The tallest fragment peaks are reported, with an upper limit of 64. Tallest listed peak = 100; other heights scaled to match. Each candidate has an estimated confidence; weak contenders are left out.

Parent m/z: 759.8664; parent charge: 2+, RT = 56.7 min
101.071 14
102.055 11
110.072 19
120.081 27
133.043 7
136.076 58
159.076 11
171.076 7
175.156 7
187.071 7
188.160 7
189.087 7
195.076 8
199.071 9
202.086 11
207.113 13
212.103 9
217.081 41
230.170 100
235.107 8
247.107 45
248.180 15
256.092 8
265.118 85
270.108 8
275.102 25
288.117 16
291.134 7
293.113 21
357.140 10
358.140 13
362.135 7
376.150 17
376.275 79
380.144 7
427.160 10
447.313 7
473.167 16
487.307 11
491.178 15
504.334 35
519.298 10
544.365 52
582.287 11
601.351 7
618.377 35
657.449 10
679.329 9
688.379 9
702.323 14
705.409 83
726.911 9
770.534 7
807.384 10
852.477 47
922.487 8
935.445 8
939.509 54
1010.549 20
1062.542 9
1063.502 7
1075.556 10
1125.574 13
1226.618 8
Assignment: EYTDASFSNQK(+229.16) (confident, 99%)
Monoisotopic mass: 1517.7201 Da
Mass error: -1.2 ppm
Matched intensity: 71%
Cleavages seen: 9 of 10
Residues whose order the peaks leave open: E1-Y2
Fragment annotation:
230.170 whole tag
265.118 a2
705.409 y4
376.275 y1
136.076 imm Y
939.509 y6
852.477 y5
217.081 int. TD
618.377 y3
504.334 y2
120.081 imm F
275.102 b2-H2O
293.113 b2
1010.549 y7
376.150 b3-H2O
288.117 int. TDA
491.178 b4-H2O
101.071 imm Q
1125.574 y8
207.113 int. SF-CO
102.055 a1
159.076 int. AS
487.307 y2-NH3
688.379 y4-NH3
199.071 int. TD-H2O
1226.618 y9
270.108 int. TDA-H2O
922.487 y6-NH3
235.107 int. SF
187.071 int. DA
380.144 int. YTD
601.351 y3-NH3
362.135 int. YTD-H2O
189.087 int. TD-CO

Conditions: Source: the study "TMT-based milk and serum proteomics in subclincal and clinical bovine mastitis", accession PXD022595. Organism: Bos taurus. Sample details: material: serum. enzyme=trypsin. Run on Q Exactive.